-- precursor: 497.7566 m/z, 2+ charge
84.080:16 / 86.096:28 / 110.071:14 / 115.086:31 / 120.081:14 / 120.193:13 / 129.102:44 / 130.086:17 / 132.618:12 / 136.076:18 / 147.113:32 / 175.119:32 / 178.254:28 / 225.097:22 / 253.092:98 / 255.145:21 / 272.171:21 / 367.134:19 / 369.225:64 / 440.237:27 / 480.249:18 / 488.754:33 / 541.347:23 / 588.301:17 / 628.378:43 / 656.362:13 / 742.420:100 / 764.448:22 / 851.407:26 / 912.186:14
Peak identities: 175.119 is y1+, 272.171 is y2+, 541.347 is y5+, 628.378 is y6+, 742.420 is y7+, 440.237 is y8++, 253.092 is b2+, 367.134 is b3+, 255.145 is y2-NH3+, 225.097 is a2+, 488.754 is parent-H2O++, 86.096 is L/I immonium, 110.071 is H immonium
Candidate: DHNSGVLPR
Certainty: very high
Modifications: none
Formula: C41H67N15O14
Calculated monoisotopic mass: 993.4992 Da
Intensity explained: 55%
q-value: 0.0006
Neutral mass: 993.499 Da
Residues whose order the peaks leave open: G5-L7

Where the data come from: Sample conditions: organism: Saccharomyces cerevisiae. Peptides were produced with trypsin as the protease. Fragmentation type: HCD.